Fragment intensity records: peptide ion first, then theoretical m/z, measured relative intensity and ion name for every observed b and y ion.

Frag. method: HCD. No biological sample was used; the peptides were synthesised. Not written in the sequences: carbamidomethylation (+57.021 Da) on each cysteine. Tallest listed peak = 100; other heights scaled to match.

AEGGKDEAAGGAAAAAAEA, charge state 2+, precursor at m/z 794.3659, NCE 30
1) 201.087 : 90 <b2+>
2) 219.098 : 12 <y2+>
3) 258.108 : 16 <b3+>
4) 290.135 : 11 <y3+>
5) 361.172 : 5 <y4+>
6) 432.209 : 4 <y5+>
7) 443.225 : 4 <b5+>
8) 443.699 : 6 <b10++>
9) 472.209 : 22 <b11++>
10) 503.246 : 4 <y6+>
11) 507.728 : 65 <b12++>
12) 543.247 : 92 <b13++>
13) 558.252 : 9 <b6+>
14) 578.765 : 100 <b14++>
15) 614.284 : 64 <b15++>
16) 649.802 : 22 <b16++>
17) 685.321 : 8 <b17++>
18) 687.294 : 10 <b7+>
19) 758.332 : 16 <b8+>
20) 759.363 : 4 <y10+>
21) 829.369 : 22 <b9+>
22) 886.390 : 11 <b10+>
23) 943.412 : 9 <b11+>
24) 1014.449 : 17 <b12+>
25) 1085.486 : 16 <b13+>
26) 1156.523 : 14 <b14+>
27) 1227.560 : 13 <b15+>
28) 1298.597 : 11 <b16+>
29) 1369.634 : 3 <b17+>

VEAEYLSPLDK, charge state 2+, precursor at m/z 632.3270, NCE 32
1) 147.113 : 4 <y1+>
2) 229.118 : 100 <b2+>
3) 262.140 : 18 <y2+>
4) 300.155 : 25 <b3+>
5) 375.224 : 4 <y3+>
6) 418.232 : 1 <y7++>
7) 429.198 : 8 <b4+>
8) 472.277 : 90 <y4+>
9) 559.309 : 54 <y5+>
10) 592.261 : 1 <b5+>
11) 672.393 : 26 <y6+>
12) 835.456 : 32 <y7+>
13) 964.499 : 15 <y8+>
14) 1035.536 : 45 <y9+>
15) 1164.578 : 8 <y10+>

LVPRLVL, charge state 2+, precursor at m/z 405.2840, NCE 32
1) 132.102 : 6 <y1+>
2) 213.160 : 7 <b2+>
3) 233.660 : 2 <b4++>
4) 299.208 : 3 <y5++>
5) 466.314 : 12 <b4+>
6) 500.355 : 2 <y4+>
7) 579.398 : 2 <b5+>
8) 597.408 : 100 <y5+>
9) 696.477 : 1 <y6+>

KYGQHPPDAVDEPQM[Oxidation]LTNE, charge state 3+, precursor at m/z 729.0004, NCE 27
1) 148.060 : 18 <y1+>
2) 262.103 : 56 <y2+>
3) 292.166 : 2 <b2+>
4) 363.151 : 26 <y3+>
5) 462.222 : 9 <b8++>
6) 476.235 : 8 <y4+>
7) 497.741 : 12 <b9++>
8) 547.275 : 21 <b10++>
9) 604.788 : 30 <b11++>
10) 614.305 : 35 <b5+>
11) 623.271 : 3 <y5+>
12) 669.310 : 100 <b12++>
13) 717.836 : 13 <b13++>
14) 781.865 : 88 <b14++>
15) 848.382 : 11 <y7+>
16) 855.383 : 90 <b15++>
17) 911.925 : 52 <b16++>
18) 923.437 : 5 <b8+>
19) 962.449 : 31 <b17++>
20) 994.474 : 4 <b9+>
21) 1019.470 : 9 <b18++>
22) 1093.542 : 4 <b10+>
23) 1208.569 : 6 <b11+>
24) 1337.612 : 11 <b12+>

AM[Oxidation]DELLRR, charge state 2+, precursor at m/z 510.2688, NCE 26
1) 175.119 : 43 <y1+>
2) 219.080 : 9 <b2+>
3) 279.198 : 14 <y4++>
4) 334.107 : 4 <b3+>
5) 343.719 : 100 <y5++>
6) 401.233 : 17 <y6++>
7) 463.149 : 4 <b4+>
8) 474.750 : 5 <y7++>
9) 557.388 : 6 <y4+>
10) 801.458 : 10 <y6+>
11) 845.419 : 20 <b7+>

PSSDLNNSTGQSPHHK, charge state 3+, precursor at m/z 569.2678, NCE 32
1) 147.113 : 16 <y1+>
2) 185.092 : 26 <b2+>
3) 259.645 : 13 <y4++>
4) 284.172 : 37 <y2+>
5) 387.151 : 34 <b4+>
6) 395.701 : 9 <y7++>
7) 421.231 : 14 <y3+>
8) 446.225 : 15 <y8++>
9) 489.741 : 10 <y9++>
10) 500.235 : 32 <b5+>
11) 518.283 : 52 <y4+>
12) 603.784 : 13 <y11++>
13) 605.315 : 38 <y5+>
14) 614.278 : 33 <b6+>
15) 660.326 : 9 <y12++>
16) 728.321 : 20 <b7+>
17) 733.374 : 16 <y6+>
18) 761.356 : 14 <y14++>
19) 790.395 : 100 <y7+>
20) 804.872 : 43 <y15++>
21) 815.353 : 12 <b8+>
22) 891.443 : 58 <y8+>
23) 978.475 : 25 <y9+>
24) 1206.561 : 9 <y11+>

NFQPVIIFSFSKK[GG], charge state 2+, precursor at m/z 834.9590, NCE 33
1) 261.156 : 11 <y1+>
2) 262.119 : 31 <b2+>
3) 389.251 : 14 <y2+>
4) 390.177 : 57 <b3+>
5) 476.283 : 21 <y3+>
6) 487.230 : 3 <b4+>
7) 586.298 : 4 <b5+>
8) 623.351 : 14 <y4+>
9) 640.374 : 6 <y10++>
10) 699.382 : 5 <b6+>
11) 710.383 : 29 <y5+>
12) 812.466 : 1 <b7+>
13) 857.452 : 42 <y6+>
14) 970.536 : 37 <y7+>
15) 1083.620 : 22 <y8+>
16) 1182.688 : 7 <y9+>
17) 1279.741 : 100 <y10+>
18) 1407.799 : 3 <y11+>